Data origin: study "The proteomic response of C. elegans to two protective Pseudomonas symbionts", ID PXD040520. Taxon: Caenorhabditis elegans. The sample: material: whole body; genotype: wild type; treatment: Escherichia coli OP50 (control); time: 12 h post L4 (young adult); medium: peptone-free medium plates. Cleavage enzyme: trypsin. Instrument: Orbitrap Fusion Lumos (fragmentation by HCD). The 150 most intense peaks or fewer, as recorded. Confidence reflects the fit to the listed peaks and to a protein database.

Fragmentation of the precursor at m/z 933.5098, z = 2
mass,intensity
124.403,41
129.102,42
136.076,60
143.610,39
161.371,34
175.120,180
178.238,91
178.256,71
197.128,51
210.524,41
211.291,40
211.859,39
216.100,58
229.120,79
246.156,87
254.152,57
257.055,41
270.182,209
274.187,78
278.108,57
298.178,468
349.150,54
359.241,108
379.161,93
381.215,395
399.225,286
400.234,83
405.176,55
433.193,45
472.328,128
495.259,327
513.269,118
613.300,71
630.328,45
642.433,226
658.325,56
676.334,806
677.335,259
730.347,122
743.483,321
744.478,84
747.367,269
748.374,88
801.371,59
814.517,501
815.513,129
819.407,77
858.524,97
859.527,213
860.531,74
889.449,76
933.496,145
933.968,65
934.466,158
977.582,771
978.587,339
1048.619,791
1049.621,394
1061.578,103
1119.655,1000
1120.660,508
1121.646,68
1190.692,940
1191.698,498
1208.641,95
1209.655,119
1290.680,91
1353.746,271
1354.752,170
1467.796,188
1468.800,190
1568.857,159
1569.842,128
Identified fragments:
m/z 175.120: y1 +R
m/z 246.156: y2 +A
m/z 359.241: y3 +L
m/z 472.328: y4 +L
m/z 642.433: y6 +GL
m/z 743.483: y7 +T
m/z 814.517: y8 +A
m/z 977.582: y9 +Y
m/z 1048.619: y10 +A
m/z 1119.655: y11 +A
m/z 1190.692: y12 +A
m/z 1353.746: y13 +Y
m/z 1467.796: y14 +N
m/z 1568.857: y15 +T
m/z 298.178: b3 +[Formyl]-VGL
m/z 399.225: b4 +T
m/z 513.269: b5 +N
m/z 676.334: b6 +Y
m/z 747.367: b7 +A
m/z 889.449: b9 +AA
m/z 381.215: b4-H2O
m/z 495.259: b5-H2O
m/z 658.325: b6-H2O
m/z 730.347: b7-NH3
m/z 801.371: b8-NH3
m/z 270.182: a3
m/z 216.100: int(TN)
m/z 349.150: int(NYA)
m/z 379.161: int(TNY)
m/z 136.076: Y immonium
m/z 677.335: b6 iso1
m/z 748.374: b7 iso1
m/z 815.513: y8 iso1
m/z 978.587: y9 iso1
m/z 1049.621: y10 iso1
m/z 1120.660: y11 iso1
m/z 1191.698: y12 iso1
m/z 1354.752: y13 iso1
m/z 1468.800: y14 iso1
Proposed peptides:
1. [Formyl]-VGLTNYAAAYATGLLLAR	fairly confident, 90%
Formula: C85H136N22O25
Calculated mass: 1865.0047 Da
Precursor error: +0.2 ppm
Protein: Large ribosomal subunit protein uL18 (rpl-5, P49405)
Taxon: Caenorhabditis elegans
Residues the ladder does not order: V1-L3, G13-L14